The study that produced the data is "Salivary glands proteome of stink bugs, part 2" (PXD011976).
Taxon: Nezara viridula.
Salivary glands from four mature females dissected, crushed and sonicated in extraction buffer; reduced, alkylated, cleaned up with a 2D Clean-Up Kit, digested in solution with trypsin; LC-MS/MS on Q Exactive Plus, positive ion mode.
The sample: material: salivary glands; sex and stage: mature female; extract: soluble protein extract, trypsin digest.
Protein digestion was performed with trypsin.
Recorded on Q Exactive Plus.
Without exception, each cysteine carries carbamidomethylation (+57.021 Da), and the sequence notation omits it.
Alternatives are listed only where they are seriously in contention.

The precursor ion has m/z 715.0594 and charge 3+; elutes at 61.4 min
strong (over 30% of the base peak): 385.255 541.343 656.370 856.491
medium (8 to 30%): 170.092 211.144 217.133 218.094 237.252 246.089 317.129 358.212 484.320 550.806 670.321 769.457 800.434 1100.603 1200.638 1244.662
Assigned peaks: 211.14 (PL internal), 218.09 (a2), 246.09 (b2), 317.13 (b3), 385.26 (y3), 484.32 (y4), 541.34 (y5), 550.81 (y10++), 656.37 (y6), 670.32 (b7-NH3), 769.46 (y7), 800.43 (b8), 856.49 (y8), 1100.60 (y10), 1244.66 (y12)
Likeliest peptide: NMASGLLLVSGPFSLN[Deamidated]GVPLR, 0.99
Theoretical neutral mass: 2142.1507 Da | Mass error: +2.6 ppm | Intensity explained: 87% | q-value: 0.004 | From protein: Large ribosomal subunit protein eL6 (NEZAVI_LOCUS12975, A0A9P0HM39) | Location: 143-163 | Taxon: Nezara viridula | Neutral mass: 2142.156 Da | Order not fixed by the main ion series: N1-M2, S4-L8, S10-G11, P12-F13, P19-R21